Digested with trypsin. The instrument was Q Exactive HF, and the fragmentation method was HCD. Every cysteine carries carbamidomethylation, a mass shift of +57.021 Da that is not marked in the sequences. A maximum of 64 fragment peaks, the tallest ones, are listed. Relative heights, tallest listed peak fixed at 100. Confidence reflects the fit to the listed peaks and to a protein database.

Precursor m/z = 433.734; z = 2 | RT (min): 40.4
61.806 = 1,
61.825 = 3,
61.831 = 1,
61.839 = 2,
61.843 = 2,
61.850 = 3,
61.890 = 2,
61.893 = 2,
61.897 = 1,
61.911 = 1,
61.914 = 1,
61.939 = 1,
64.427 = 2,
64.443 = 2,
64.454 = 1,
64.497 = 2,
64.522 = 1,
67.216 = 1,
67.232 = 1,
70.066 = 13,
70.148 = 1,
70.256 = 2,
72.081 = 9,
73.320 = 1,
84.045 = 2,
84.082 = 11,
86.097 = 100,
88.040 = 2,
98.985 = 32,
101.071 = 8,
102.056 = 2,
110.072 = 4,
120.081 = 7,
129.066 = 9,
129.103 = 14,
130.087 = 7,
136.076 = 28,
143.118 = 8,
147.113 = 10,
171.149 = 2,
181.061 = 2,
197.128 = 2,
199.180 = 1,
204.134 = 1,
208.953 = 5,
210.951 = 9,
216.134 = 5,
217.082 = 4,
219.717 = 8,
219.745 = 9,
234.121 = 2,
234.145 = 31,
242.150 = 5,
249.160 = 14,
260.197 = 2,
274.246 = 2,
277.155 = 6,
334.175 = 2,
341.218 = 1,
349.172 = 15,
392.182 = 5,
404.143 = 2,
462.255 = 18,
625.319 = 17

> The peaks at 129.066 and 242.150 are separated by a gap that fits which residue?
A residue mass of 113.084, that of leucine or isoleucine (L/I), matches the observed gap of 113.084.

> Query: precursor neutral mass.
Result 865.453 Da; calc: (m/z − 1.00728) × 2.

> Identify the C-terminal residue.
Lysine, i.e. K.

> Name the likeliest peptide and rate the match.
AGLYLDSK 99%

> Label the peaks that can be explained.
ion	m/z
imm L/I	86.097
y2	234.145
imm Y	136.076
y4	462.255
y5	625.319
y3	349.172
y1-H2O	129.103
internal LY-CO	249.160
imm K-NH3	84.082
y1	147.113
b2	129.066
a2	101.071
y1-NH3	130.087
internal LY	277.155
y2-H2O	216.134
internal YLD	392.182
b3	242.150
internal GLY	334.175
imm D	88.040

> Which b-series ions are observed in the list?
b2 and b3.

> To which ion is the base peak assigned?
The ion at m/z 86.097 is imm L/I, corresponding to the immonium ion of leucine or isoleucine.